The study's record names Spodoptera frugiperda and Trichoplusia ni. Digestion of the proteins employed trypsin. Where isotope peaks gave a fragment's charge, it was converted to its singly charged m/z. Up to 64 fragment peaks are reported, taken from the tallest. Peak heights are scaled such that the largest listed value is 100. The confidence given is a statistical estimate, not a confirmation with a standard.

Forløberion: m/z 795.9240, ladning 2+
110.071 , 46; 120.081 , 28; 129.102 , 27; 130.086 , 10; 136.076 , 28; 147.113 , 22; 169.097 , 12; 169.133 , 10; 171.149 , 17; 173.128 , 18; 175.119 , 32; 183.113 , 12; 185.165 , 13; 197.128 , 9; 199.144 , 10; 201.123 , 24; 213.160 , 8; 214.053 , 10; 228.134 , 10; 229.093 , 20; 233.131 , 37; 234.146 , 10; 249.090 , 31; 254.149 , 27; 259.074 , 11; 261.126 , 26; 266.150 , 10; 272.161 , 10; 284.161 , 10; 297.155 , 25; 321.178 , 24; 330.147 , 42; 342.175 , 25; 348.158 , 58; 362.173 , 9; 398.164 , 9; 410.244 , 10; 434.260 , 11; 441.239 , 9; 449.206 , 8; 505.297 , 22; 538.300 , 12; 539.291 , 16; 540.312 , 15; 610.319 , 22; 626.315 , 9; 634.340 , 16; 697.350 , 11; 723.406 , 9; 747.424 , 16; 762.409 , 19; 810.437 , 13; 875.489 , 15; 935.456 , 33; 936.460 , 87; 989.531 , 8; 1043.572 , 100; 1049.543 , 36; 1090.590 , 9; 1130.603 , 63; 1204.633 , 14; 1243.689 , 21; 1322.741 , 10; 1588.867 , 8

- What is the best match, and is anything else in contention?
  VTM[Oxidation]ISPAQLEALSSK, 99%

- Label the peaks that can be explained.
  1043.572	y10
1130.603	y11
348.158	b3
330.147	b3-H2O
254.149	int(ALS-H2O)
129.102	y1-H2O
297.155	int(PAQ)
321.178	y3
201.123	b2
610.319	int(PAQLEA)
505.297	y5
147.113	y1
1243.689	y12
173.128	a2
747.424	y7
634.340	y6
875.489	y8
183.113	b2-H2O
434.260	y4
130.086	y1-NH3
234.146	y2
284.161	b3-CH4SO
272.161	int(ALS)
362.173	int(TM[Oxidation]I)
449.206	int(TM[Oxidation]IS)